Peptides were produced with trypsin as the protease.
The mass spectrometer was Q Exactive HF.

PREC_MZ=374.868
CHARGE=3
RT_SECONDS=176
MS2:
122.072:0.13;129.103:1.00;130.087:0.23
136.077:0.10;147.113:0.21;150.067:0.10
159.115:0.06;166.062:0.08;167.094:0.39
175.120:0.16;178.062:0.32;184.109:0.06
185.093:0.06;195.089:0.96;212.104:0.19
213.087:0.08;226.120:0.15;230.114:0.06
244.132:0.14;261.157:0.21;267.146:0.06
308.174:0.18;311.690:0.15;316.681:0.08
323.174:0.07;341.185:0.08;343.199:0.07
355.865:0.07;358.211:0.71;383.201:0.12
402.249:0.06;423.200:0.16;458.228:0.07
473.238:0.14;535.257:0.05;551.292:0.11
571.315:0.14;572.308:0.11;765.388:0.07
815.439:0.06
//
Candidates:
* GHIDKVDPNK - 99%
PTMs: none
Calculated mass: 1121.5829 Da
Share of listed intensity explained: 76%
Bond coverage: 9 of 9
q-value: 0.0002
Measured neutral mass: 1121.582 Da
Order not shown by the fragments: none
Peak labels:
y1: 147.113
y2: 261.157
y3: 358.211
y4: 473.238
y5: 572.308
y9^3: 355.865
b2: 195.089
b3: 308.174
b4: 423.200
b4^2: 212.104
b5: 551.292
b7: 765.388
b7^2: 383.201
y1-H2O: 129.103
y1-NH3: 130.087
y2-NH3: 244.132
y3-NH3: 341.185
b5-H2O^2: 267.146
b6-H2O^2: 316.681
a2: 167.094
int DP-CO: 185.093
int DP: 213.087
int DKV: 343.199
int DKVD: 458.228